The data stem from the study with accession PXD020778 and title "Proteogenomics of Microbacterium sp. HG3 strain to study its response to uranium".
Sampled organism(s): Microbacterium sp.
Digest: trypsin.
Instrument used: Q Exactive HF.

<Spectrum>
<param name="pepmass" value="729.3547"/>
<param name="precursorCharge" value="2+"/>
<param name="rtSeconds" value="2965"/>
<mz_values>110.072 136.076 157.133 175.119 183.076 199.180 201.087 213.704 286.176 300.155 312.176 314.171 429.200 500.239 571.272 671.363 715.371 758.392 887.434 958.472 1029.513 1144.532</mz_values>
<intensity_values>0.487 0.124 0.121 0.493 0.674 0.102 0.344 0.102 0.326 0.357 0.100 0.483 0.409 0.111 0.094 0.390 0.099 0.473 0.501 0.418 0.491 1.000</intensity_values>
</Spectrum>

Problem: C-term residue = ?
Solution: R (arginine).

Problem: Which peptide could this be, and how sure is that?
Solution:
  [Acetyl]-SAIDAAESPYVHR (confidence 99%)

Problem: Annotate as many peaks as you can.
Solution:
m/z 1144.532: y10
m/z 183.076: b2-H2O
m/z 887.434: y7
m/z 175.119: y1
m/z 1029.513: y9
m/z 110.072: H immonium
m/z 314.171: b3
m/z 758.392: y6
m/z 958.472: y8
m/z 429.200: b4
m/z 671.363: y5
m/z 300.155: int. AID
m/z 201.087: b2
m/z 286.176: a3
m/z 136.076: Y immonium
m/z 500.239: b5
m/z 312.176: y2
m/z 571.272: b6